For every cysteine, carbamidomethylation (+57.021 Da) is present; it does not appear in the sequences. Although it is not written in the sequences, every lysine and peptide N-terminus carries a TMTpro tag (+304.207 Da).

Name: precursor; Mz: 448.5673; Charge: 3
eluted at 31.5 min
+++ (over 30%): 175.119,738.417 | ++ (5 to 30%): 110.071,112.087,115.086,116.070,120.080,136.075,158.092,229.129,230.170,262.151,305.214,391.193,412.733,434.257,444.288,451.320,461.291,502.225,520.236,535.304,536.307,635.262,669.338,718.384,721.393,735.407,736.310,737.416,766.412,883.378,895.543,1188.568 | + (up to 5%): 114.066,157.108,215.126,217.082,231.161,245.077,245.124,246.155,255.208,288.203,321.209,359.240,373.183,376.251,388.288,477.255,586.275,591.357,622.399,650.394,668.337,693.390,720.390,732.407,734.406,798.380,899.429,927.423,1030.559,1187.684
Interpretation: RFTDEESR
Certainty: 0.99
PTMs: only the fixed ones
Molecular formula: C50[13C]7H91N15[15N]2O20
Calculated monoisotopic mass: 1342.6802 Da
Organism: Mus musculus
Stretches of unproven order: none
Peak annotations: immonium R-NH3 (112.087) | immonium F (120.080) | y1-H2O (157.108) | y1-NH3 (158.092) | y1 (175.119) | b1^2 (231.161) | y2-NH3 (245.124) | y2 (262.151) | cleaved tag (305.214) | y3-H2O (373.183) | y3 (391.193) | b4^2 (412.733) | b5^2 (477.255) | y4-H2O (502.225) | y4 (520.236) | b2-NH3 (591.357) | y5 (635.262) | y6 (736.310) | y7 (883.378)

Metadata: The sample derives from Mus musculus. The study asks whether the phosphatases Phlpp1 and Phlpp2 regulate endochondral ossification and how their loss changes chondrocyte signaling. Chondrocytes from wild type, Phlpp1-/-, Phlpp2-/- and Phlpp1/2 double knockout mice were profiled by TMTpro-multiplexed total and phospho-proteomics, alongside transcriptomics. Conditions of this sample: material: chondrocytes; extract: total protein (unenriched); fraction: 05. Protease used: trypsin. Instrument = Orbitrap Fusion Lumos.